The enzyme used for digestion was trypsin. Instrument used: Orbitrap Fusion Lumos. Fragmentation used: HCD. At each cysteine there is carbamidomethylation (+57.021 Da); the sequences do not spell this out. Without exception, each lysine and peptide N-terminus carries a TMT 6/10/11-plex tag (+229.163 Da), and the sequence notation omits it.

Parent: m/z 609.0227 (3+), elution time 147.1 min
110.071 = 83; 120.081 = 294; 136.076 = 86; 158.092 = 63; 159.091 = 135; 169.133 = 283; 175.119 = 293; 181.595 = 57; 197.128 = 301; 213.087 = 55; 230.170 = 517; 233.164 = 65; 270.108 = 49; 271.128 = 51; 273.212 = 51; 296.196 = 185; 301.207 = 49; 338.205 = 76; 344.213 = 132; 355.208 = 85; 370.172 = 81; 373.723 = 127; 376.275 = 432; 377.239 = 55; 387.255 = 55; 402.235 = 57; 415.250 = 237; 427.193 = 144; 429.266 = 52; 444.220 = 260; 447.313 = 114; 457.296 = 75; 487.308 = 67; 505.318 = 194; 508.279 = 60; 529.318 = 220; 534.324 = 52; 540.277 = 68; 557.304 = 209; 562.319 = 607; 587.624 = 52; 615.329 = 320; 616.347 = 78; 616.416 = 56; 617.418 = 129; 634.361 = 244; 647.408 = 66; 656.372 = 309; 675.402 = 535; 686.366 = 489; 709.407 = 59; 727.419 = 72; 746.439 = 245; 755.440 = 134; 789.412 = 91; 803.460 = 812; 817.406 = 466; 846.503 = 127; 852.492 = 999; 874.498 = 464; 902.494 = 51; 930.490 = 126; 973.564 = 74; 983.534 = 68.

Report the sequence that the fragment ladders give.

The neutral mass is 1824.046 Da for the 3+ precursor at m/z 609.0227.

y series read C-terminus first; origin at water plus a proton (19.018):
y1 175.119: +156.101 = R
y? 444.220: +269.101 = a gap that this step does not resolve
y? 557.304: +113.084 = L/I
y? 656.372: +99.068 = V
y? 755.440: +99.068 = V
y? 852.492: +97.052 = P
Taking the last y ion from MH+ leaves 972.56 = a gap that this step does not resolve

Beginning at a proton (1.007), read the b ions from the N-terminus:
b1 344.213: +343.206 = N with the terminal +229.16
b2 415.250: +71.037 = A
b3 562.319: +147.069 = F
b4 675.402: +113.083 = L/I
b5 746.439: +71.037 = A
b6 803.460: +57.021 = G
b7 874.498: +71.038 = A
b8 973.564: +99.066 = V

These singly charged ions give only part of the sequence: NAFLAGAVPVVL<269.101>R. L stands for leucine or isoleucine, which have the same mass.

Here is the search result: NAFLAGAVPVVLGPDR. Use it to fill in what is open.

269.101: GPD, 269.101 by calculation
Total: 1824.046 Da calculated, 1824.046 Da from the precursor.

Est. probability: 99%
Identified fragments: y1+ = 175.119, y4+ = 444.220, y5+ = 557.304, y6+ = 656.372, y7+ = 755.440, y8+ = 852.492, b1+ = 344.213, b2+ = 415.250, b3+ = 562.319, b4+ = 675.402, b5+ = 746.439, b6+ = 803.460, b7+ = 874.498, b8+ = 973.564, y1-NH3+ = 158.092, y3-NH3+ = 370.172, y4-NH3+ = 427.193, y5-NH3+ = 540.277, a2+ = 387.255, a3+ = 534.324, a4+ = 647.408, a7+ = 846.503, internal VP-CO = 169.133, internal VP = 197.128, internal PD = 213.087, internal GPD = 270.108, internal VPV = 296.196, immonium F = 120.081, tag ion = 230.170
Likely interfering peptide: ALDPTAGQLLGLAK, 3+, precursor 609.38. Ions: y1+ = 376.275, y2+ = 447.313, b3+ = 529.318, y4+ = 617.418, b5+ = 727.419, b8+ = 983.534